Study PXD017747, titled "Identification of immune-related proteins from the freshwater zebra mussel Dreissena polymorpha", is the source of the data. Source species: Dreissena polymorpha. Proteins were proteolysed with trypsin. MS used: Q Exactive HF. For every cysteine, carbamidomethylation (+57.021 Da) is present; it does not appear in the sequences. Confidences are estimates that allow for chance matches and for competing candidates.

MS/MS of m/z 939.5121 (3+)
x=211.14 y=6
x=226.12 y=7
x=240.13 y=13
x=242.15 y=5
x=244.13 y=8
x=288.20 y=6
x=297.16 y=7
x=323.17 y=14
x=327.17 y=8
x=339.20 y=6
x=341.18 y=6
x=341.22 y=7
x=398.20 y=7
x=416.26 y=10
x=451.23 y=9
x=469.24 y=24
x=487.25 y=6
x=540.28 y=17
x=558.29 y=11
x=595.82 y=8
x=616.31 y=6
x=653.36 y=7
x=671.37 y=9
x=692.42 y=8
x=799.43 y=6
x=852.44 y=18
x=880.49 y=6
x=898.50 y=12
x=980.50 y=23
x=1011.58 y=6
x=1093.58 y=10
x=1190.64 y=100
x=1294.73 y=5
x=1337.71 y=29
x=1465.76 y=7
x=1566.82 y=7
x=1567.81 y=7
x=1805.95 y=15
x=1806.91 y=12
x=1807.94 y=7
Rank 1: TAATAAAIQVLPAATQFPIQCYIQLR
Conf.: very high, 99%
Calculated monoisotopic mass: 2815.5055 Da
Precursor mass error: +3.2 ppm
Explained intensity: 87%
Bonds covered: 17 of 25
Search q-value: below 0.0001
Source protein: CUB domain-containing protein (DPMN_156724, A0A9D4FRR0)
Position in protein: 246-271
Measured neutral mass: 2815.514 Da
Annotation:
y9: 1190.64
y10: 1337.71
b6-H2O: 469.24
y7: 980.50
y6: 852.44
b7-H2O: 540.28
y15: 1805.95
internal PAA: 240.13
b10: 898.50
b7: 558.29
y3: 416.26
y8: 1093.58
b8: 671.37
y9++: 595.82
y5: 692.42
b4-H2O: 327.17
b3: 244.13
b8-H2O: 653.36
internal IQV: 341.22
y11: 1465.76
b5-H2O: 398.20
y12: 1566.82
b3-H2O: 226.12
b9: 799.43
internal PAAT: 341.18
internal PAATQF: 616.31
internal PIQ: 339.20
y2: 288.20
b10-H2O: 880.49
internal LP: 211.14
b6: 487.25
b11: 1011.58
internal IQ: 242.15